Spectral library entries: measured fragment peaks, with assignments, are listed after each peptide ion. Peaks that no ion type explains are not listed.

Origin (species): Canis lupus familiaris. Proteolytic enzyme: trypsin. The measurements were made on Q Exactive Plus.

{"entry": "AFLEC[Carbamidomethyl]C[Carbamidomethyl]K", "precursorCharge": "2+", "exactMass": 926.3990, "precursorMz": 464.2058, "data": [[84.045, 3, "immonium E-H2O"], [84.081, 13, "immonium K-NH3"], [86.097, 42, "immonium L/I"], [102.055, 3, "immonium E"], [120.081, 100, "immonium F"], [133.043, 14, "immonium C(cam)"], [147.113, 17, "y1"], [191.118, 73, "a2"], [215.139, 6, "internal LE-CO"], [219.113, 23, "b2"], [233.165, 9, "internal FL-CO"], [243.134, 5, "internal LE"], [261.160, 2, "internal FL"], [290.081, 3, "internal EC[Carbamidomethyl]"], [293.074, 2, "internal C[Carbamidomethyl]C[Carbamidomethyl]-CO"], [307.143, 21, "y2"], [321.070, 5, "internal C[Carbamidomethyl]C[Carbamidomethyl]"], [403.165, 6, "internal LEC[Carbamidomethyl]"], [467.174, 25, "y3"], [596.217, 15, "y4"], [709.300, 23, "y5"]]}
ID confidence: 98%

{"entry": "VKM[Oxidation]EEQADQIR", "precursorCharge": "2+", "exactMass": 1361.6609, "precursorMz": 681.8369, "data": [[101.071, 31, "immonium Q"], [101.108, 7, "immonium K"], [102.056, 19, "immonium E"], [112.088, 11, "immonium R-NH3"], [175.119, 100, "y1"], [228.170, 37, "b2"], [311.210, 11, "b3-CH4SO"], [375.209, 8, "b3"], [416.263, 30, "y3"], [531.291, 16, "y4"], [600.302, 41, "y10-CH4SO^2+"], [602.323, 21, "y5"], [615.283, 24, "b5-H2O"], [632.302, 26, "y10^2+"], [649.840, 29, "prec-CH4SO^2+"], [730.386, 31, "y6"], [859.425, 25, "y7"], [988.471, 47, "y8"], [1071.505, 97, "y9-CH4SO"], [1135.506, 27, "y9"]]}
ID confidence: 99%

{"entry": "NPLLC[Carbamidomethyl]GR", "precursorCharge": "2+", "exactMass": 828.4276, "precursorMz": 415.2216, "data": [[70.066, 100, "immonium P"], [86.097, 33, "immonium L/I"], [87.056, 8, "a1"], [112.087, 5, "immonium R-NH3"], [133.043, 3, "immonium C(cam)"], [175.119, 10, "y1"], [183.149, 20, "internal PL-CO"], [184.108, 8, "a2"], [195.076, 9, "b2-NH3"], [211.144, 9, "internal PL"], [212.103, 8, "b2"], [232.140, 17, "y2"], [246.127, 2, "internal LC[Carbamidomethyl]-CO"], [274.122, 3, "internal LC[Carbamidomethyl]"], [308.160, 12, "b3-NH3"], [325.187, 4, "b3"], [358.199, 9, "y6^2+"], [392.171, 41, "y3"], [505.255, 86, "y4"], [618.339, 25, "y5"], [715.393, 3, "y6"]]}
ID confidence: 99%

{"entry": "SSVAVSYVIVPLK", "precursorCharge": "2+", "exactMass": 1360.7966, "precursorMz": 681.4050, "data": [[136.076, 10, "immonium Y"], [147.076, 6, "a2"], [147.113, 27, "y1"], [175.072, 16, "b2"], [256.129, 53, "b3-H2O"], [258.145, 11, "internal SVA"], [260.197, 10, "y2"], [270.182, 5, "internal VAV"], [274.140, 40, "b3"], [317.183, 6, "a4"], [345.177, 33, "b4"], [350.170, 31, "internal VSY"], [357.250, 100, "y3"], [426.237, 5, "b5-H2O"], [444.245, 4, "b5"], [456.318, 19, "y4"], [463.257, 20, "internal SYVI"], [569.403, 7, "y5"], [668.470, 9, "y6"], [831.531, 8, "y7"], [918.568, 22, "y8"], [1088.661, 9, "y10"]]}
ID confidence: 99%

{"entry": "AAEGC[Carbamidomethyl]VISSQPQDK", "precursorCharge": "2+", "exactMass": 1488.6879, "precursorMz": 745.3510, "data": [[115.087, 22, "a2"], [133.043, 10, "immonium C(cam)"], [143.081, 30, "b2"], [147.113, 6, "y1"], [159.076, 3, "internal EG-CO"], [187.071, 3, "internal EG"], [201.087, 6, "internal AE"], [218.060, 9, "internal GC[Carbamidomethyl]"], [226.118, 19, "internal QP"], [232.111, 6, "internal C[Carbamidomethyl]V-CO"], [258.109, 6, "internal AEG"], [260.107, 5, "internal C[Carbamidomethyl]V"], [262.140, 11, "y2"], [272.125, 6, "b3"], [317.128, 8, "internal GC[Carbamidomethyl]V"], [329.091, 12, "internal EGC[Carbamidomethyl]-H2O"], [341.145, 17, "internal PQD"], [347.102, 10, "internal EGC[Carbamidomethyl]"], [390.199, 6, "y3"], [446.169, 3, "internal EGC[Carbamidomethyl]V"], [487.251, 100, "y4"], [588.242, 5, "b6"], [597.299, 4, "y5-H2O"], [598.283, 9, "y5-NH3"], [702.343, 12, "y6"], [789.374, 41, "y7"], [902.459, 38, "y8"], [1001.526, 13, "y9"], [1161.551, 3, "y10"], [1218.577, 7, "y11"]]}
ID confidence: 99%